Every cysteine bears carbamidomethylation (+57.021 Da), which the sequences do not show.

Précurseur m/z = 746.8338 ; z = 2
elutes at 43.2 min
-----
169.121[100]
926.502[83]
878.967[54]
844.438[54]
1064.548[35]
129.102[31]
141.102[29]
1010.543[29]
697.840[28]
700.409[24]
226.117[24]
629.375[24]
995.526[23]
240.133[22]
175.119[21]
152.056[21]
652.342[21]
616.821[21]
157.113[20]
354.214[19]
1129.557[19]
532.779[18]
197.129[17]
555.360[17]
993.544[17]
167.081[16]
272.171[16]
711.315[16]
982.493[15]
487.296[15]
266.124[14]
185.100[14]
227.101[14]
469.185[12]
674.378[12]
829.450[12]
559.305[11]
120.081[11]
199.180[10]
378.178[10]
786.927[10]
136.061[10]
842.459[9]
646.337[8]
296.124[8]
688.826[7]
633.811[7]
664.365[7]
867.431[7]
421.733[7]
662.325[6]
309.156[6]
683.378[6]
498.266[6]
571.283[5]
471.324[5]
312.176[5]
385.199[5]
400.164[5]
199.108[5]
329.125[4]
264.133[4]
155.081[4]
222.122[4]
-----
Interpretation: APACS(ph)PEAAAAQLR 99%
Chemical formula: C58H98N19O23PS | Monoisotopic mass: 1491.6541 Da | Precursor error: -0.7 ppm | Share of listed intensity explained: 30% | Bond coverage: 9 of 13 | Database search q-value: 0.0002 | From protein: F-BAR domain only protein 1 (FCHO1, O14526) | Protein positions: 368-381 | Organism: Homo sapiens | Observed mass: 1491.653 Da
Ions assigned: 141.102 -> a2; 175.119 -> y1; 222.122 -> b3-H2O; 240.133 -> b3; 329.125 -> internal PAC; 400.164 -> b4; 469.185 -> b5-H3PO4; 487.296 -> y4; 498.266 -> y10-H3PO4^2; 629.375 -> y6; 662.325 -> y13-H3PO4^2; 683.378 -> y7-NH3; 697.840 -> precursor-H3PO4^2; 700.409 -> y7; 711.315 -> y13^2; 829.450 -> y8; 926.502 -> y9; 995.526 -> y10-H3PO4

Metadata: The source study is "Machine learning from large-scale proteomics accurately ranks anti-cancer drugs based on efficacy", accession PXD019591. This sample is of Homo sapiens origin. Sample details: material: cancer cell line. Proteins were subjected to digestion with trypsin. The measurements were made on Q Exactive Plus.